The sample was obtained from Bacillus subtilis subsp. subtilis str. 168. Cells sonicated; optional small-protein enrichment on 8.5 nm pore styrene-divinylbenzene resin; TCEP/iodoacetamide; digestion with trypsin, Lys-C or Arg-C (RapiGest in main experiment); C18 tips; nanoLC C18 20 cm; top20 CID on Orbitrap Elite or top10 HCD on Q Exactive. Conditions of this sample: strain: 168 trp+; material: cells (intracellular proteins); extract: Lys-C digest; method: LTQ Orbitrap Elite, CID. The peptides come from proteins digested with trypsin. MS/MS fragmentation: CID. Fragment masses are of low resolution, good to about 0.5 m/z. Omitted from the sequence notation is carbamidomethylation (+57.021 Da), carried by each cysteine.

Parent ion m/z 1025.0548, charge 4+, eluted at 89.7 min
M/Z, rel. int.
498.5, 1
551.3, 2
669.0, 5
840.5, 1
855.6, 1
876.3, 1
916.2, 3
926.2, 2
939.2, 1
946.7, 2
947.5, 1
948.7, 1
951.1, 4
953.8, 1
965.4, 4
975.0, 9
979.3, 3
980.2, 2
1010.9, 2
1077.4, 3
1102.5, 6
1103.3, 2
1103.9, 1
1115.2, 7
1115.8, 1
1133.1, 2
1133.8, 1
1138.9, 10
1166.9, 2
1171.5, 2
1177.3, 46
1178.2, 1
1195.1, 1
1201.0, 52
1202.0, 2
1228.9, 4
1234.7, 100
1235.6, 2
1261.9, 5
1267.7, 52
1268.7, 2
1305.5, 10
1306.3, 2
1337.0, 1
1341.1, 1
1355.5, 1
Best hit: ALIVTADANEAVALSARNIPGVTVVEAN[+0.9840]GINVLDVVNHEK
How sure: 55%
Other possibilities: ALIVTADANEAVALSARNIPGVTVVEANGINVLDVVNHEK at M+1 (prob. 20%); something else (prob. 25%)
Observed mass: 4096.190 Da
Fragment assignments under the best match:
669.0,y12^2
1102.5,y21^2
1115.2,y32^3
1138.9,y33^3 +A
1177.3,y34^3 +D
1201.0,y35^3 +A
1234.7,y36^3 +T
1267.7,y37^3 +V
1305.5,y38^3 +I